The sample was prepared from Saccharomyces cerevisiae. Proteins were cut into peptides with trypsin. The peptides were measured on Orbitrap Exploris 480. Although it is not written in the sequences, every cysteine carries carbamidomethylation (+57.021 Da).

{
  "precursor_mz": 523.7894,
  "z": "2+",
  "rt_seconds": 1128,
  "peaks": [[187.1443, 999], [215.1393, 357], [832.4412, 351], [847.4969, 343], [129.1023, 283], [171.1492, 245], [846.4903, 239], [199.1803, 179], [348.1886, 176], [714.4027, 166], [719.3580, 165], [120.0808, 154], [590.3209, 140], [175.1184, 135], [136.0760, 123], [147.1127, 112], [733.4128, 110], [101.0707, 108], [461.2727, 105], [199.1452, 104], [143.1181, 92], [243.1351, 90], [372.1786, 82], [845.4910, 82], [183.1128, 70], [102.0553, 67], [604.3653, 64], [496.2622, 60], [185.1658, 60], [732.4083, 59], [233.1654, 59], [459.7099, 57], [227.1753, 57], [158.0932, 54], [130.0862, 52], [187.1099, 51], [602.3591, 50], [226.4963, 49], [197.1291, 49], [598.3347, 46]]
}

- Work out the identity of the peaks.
  147.1127: y1 +K; 348.1886: y3 +SN; 461.2727: y4 +I; 590.3209: y5 +E; 719.3580: y6 +E; 832.4412: y7 +L; 215.1393: b2 +TL; 129.1023: y1-H2O; 130.0862: y1-NH3; 197.1291: b2-H2O; 187.1443: a2; 199.1803: LL-CO internal; 227.1753: LL internal; 243.1351: LE internal; 372.1786: LEE internal; 102.0553: imm(E)

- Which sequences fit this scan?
    TLLEEISNK [99%]

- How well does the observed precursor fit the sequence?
  The m/z calculates to 523.7900, so the error is -1.2 ppm.